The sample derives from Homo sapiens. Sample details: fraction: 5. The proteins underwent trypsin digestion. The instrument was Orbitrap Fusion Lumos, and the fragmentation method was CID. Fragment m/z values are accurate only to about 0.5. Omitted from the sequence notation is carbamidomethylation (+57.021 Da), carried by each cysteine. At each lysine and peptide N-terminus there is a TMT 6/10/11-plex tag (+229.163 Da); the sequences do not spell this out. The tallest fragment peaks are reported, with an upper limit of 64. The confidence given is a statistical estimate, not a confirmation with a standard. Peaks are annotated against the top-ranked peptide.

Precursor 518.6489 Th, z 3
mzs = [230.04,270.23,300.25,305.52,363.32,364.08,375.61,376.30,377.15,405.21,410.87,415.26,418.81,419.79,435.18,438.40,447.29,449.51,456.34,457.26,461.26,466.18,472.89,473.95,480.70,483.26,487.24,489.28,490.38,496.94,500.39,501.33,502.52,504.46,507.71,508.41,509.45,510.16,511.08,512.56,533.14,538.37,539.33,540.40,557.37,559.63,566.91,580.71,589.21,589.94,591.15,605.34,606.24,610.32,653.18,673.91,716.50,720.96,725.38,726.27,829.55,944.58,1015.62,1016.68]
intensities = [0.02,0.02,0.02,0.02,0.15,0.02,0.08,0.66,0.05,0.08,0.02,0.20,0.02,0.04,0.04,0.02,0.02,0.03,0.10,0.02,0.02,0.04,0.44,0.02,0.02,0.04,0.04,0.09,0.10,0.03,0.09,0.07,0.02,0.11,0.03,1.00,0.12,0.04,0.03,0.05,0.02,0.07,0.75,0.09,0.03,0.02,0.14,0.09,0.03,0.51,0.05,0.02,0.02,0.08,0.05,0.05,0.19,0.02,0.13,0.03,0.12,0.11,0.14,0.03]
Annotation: 376.30 (y1 +K), 539.33 (y2 +Y), 610.32 (y3 +A), 725.38 (y4 +D), 363.32 (y4^2+), 419.79 (y5^2+ +L), 456.34 (b2 +II), 716.50 (b4 +PY), 829.55 (b5 +L), 415.26 (b5^2+), 944.58 (b6 +D), 472.89 (b6^2+), 1015.62 (b7 +A), 508.41 (b7^2+), 589.94 (b8^2+ +Y), 377.15 (y1 isotope), 457.26 (b2 isotope), 540.40 (y2 isotope), 726.27 (y4 isotope), 1016.68 (b7 isotope)
Best hit: IIPYLDAYK [secure, 99%]
PTMs: only the fixed ones
Theoretical neutral mass: 1552.9271 Da
Precursor mass error: -1.4 ppm
Taxon: Homo sapiens
Observed mass: 1552.925 Da
Order not fixed by the main ion series: I1-I2, P3-Y4